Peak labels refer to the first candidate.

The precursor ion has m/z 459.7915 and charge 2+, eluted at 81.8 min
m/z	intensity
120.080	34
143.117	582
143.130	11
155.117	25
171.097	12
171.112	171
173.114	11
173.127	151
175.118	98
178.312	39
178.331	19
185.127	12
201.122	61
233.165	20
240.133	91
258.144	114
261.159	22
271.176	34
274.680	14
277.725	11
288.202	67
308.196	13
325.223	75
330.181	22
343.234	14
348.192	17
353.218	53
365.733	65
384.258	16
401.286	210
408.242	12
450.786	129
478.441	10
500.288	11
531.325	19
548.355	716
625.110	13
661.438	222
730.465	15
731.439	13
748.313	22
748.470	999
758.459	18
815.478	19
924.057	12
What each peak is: 175.118 y1 +R; 288.202 y2 +I; 401.286 y3 +L; 548.355 y4 +F; 274.680 y4^2; 661.438 y5 +L; 748.470 y6 +S; 171.112 b2 +GL; 258.144 b3 +S; 271.176 y2-NH3; 384.258 y3-NH3; 531.325 y4-NH3; 730.465 y6-H2O; 731.439 y6-NH3; 365.733 y6-H2O^2; 240.133 b3-H2O; 353.218 b4-H2O; 500.288 b5-H2O; 143.117 a2; 450.786 precursor-H2O^2; 173.127 int(LS-CO); 201.122 int(LS); 233.165 int(LF-CO); 261.159 int(LF); 330.181 int(SLF-H2O); 348.192 int(SLF); 120.080 imm. F
Interpretation: GLSLFLIR (near certain, 99%)
Formula: C44H75N11O10
Bonds covered: 6 of 7
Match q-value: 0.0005
Order not fixed by the main ion series: G1-L2

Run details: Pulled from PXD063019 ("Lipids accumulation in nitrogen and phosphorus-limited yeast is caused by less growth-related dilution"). Species listed for the study: Yarrowia lipolytica and Rhodotorula toruloides. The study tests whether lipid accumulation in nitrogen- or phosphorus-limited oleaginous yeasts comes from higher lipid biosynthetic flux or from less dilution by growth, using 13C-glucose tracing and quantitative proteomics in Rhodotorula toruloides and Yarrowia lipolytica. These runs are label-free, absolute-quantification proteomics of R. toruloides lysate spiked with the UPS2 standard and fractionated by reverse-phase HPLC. Conditions of this sample: strain: IFO0880; material: cells; method: label-free data-dependent acquisition, Orbitrap Fusion Lumos. Proteins were subjected to digestion with trypsin. Fragmentation by HCD.